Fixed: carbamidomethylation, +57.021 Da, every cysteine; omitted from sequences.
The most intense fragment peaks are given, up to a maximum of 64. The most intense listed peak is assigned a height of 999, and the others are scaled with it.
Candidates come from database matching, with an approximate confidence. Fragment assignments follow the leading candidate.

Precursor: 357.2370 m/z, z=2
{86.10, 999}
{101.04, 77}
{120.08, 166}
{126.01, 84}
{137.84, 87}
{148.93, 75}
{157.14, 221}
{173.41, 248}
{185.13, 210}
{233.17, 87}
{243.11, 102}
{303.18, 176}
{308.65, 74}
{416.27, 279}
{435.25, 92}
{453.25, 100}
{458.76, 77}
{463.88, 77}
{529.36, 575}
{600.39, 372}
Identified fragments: y3 +GAR at 303.18 | y4 +L at 416.27 | y5 +L at 529.36 | y6 +A at 600.39 | b2 +IA at 185.13 | a2 at 157.14 | imm. L/I at 86.10
First choice: IALLGAR, 99%
Chemical formula: C32H60N10O8
Monoisotopic mass: 712.4596 Da
Precursor mass error: -0.2 ppm
Cleavages seen: 4 of 6

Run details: Species sampled: Ferrimicrobium acidiphilum DSM 19497. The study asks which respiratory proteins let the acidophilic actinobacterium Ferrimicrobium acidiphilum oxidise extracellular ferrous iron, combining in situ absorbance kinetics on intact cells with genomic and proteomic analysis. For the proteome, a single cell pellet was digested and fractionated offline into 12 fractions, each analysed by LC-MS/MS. Sample details: strain: DSM 19497; material: cells. Enzymatic digestion was performed using trypsin. The spectra come from Orbitrap Fusion, and fragmentation was by HCD.